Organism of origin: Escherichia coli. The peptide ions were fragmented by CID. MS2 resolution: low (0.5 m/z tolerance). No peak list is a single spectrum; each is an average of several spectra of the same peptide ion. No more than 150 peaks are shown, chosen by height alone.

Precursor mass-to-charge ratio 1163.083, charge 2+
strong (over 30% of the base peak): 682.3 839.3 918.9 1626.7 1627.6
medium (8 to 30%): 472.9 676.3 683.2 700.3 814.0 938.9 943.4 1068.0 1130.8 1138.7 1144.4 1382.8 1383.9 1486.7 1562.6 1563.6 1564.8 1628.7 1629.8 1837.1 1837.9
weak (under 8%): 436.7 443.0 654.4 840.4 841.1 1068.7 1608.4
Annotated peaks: 676.3 = y6+; 839.3 = y7+ +Y; 1138.7 = y10+ +AEV; 1382.8 = y12+ +PF; 1626.7 = y14+ +PM(ox); 814.0 = y14++; 1837.1 = y16+ +PI; 918.9 = y16++; 943.4 = b9+; 1486.7 = b14+; 682.3 = b7-NH3+; 683.2 = b7-NH3+ iso1; 840.4 = y7+ iso1; 1383.9 = y12+ iso1; 1627.6 = y14+ iso1; 1837.9 = y16+ iso1
Sequence: VFGANPIPM(ox)PFAEVYTGLETR
Confidence: fairly confident
Modified residues: oxidation on M9
Explained intensity: 73%
Protein: 2,3-diketo-L-gulonate-binding periplasmic protein YiaO (yiaO, P37676)
Taxon: Escherichia coli
Residues whose order the peaks leave open: V1-N5, P6-I7, P8-M9, P10-F11, A12-V14, T16-R21